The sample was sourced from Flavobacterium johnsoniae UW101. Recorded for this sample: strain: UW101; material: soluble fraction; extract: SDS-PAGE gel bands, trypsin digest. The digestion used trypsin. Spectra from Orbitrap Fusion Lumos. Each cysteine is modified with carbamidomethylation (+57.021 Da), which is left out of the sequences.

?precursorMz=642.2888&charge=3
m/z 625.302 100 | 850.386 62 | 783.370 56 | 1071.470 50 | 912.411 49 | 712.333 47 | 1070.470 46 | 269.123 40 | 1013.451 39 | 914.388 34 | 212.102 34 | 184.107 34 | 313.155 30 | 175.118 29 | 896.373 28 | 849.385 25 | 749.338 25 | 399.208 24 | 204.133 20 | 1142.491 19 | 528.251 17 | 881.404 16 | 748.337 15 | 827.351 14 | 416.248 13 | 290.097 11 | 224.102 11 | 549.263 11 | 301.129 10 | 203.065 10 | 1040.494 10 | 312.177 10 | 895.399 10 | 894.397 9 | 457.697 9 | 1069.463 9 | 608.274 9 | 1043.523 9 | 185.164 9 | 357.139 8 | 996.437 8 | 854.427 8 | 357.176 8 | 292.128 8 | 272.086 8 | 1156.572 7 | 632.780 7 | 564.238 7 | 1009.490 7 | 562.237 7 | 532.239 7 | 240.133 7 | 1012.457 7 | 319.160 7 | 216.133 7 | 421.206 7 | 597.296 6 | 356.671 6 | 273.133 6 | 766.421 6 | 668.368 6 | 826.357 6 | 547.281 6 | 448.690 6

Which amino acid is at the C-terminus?
The residue is arginine (R).

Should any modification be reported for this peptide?
None.

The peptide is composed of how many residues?
The peptide has 16 residues.

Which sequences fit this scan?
{"KEYQYDSVEASPESHR": "confident, 99%"}

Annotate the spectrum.
175.118: y1
203.065: int. DS
240.133: b2-H2O
292.128: int. YQ
312.177: y2
313.155: y5²⁺
356.671: b5²⁺
399.208: y3
421.206: b3
448.690: b7-H2O²⁺
457.697: b7²⁺
528.251: y4
532.239: b4-NH3
549.263: b4
608.274: y5-NH3
625.302: y5
712.333: b5
783.370: y7
827.351: b6
894.397: y8-H2O
895.399: y8-H2O iso1
896.373: b7-H2O
912.411: y8
914.388: b7
1013.451: b8
1142.491: b9

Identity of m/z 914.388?
The peak at m/z 914.388 belongs to b7, i.e. the first 7 residues (KEYQYDS), charge 1+.

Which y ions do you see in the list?
y1, y2, y3, y4, y5, y7 and y8.